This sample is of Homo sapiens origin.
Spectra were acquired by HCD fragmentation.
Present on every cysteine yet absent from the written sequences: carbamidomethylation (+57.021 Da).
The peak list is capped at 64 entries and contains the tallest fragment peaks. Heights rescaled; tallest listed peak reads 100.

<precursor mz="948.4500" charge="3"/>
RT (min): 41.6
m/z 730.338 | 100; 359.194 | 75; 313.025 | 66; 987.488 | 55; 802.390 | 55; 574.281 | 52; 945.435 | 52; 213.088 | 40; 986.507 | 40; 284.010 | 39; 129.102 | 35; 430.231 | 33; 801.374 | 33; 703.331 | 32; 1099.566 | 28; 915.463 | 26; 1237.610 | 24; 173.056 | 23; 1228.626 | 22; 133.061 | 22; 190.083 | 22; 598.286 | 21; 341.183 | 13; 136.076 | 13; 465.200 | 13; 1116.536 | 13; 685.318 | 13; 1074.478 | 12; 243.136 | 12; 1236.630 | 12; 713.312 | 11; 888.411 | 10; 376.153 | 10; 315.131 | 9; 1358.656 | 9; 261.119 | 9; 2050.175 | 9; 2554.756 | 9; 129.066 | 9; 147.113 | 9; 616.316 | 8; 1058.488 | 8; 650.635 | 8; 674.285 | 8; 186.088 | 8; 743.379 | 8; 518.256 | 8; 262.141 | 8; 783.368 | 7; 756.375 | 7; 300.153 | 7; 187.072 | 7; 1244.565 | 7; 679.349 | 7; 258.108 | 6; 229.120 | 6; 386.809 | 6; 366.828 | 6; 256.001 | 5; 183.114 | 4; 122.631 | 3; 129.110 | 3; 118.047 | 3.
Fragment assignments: 133.061 = y1 +N | 190.083 = y2 +G | 261.119 = y3 +A | 518.256 = y5 +KE | 730.338 = y7 +PD | 801.374 = y8 +A | 888.411 = y9 +S | 945.435 = y10 +G | 1074.478 = y11 +E | 243.136 = b5^2 | 616.316 = b6 +M | 802.390 = b8 +GE | 915.463 = b9 +L | 986.507 = b10 +A | 1099.566 = b11 +L | 1228.626 = b12 +E | 743.379 = b15^2 +GAE | 173.056 = y2-NH3 | 713.312 = y7-NH3 | 783.368 = y8-H2O | 129.066 = AG internal | 186.088 = GQ internal | 187.072 = GE internal | 213.088 = PD internal | 229.120 = VE internal | 258.108 = EGA internal | 315.131 = EGQ internal | 341.183 = PDK internal | 598.286 = PDKEAG internal
First choice: KLAGDMGELALEGAEGQVEGSAPDKEAGN
Probability correct: 99%
Modifications: none | Theoretical neutral mass: 2842.3291 Da | Share of listed intensity explained: 51% | Precursor neutral mass: 2842.328 Da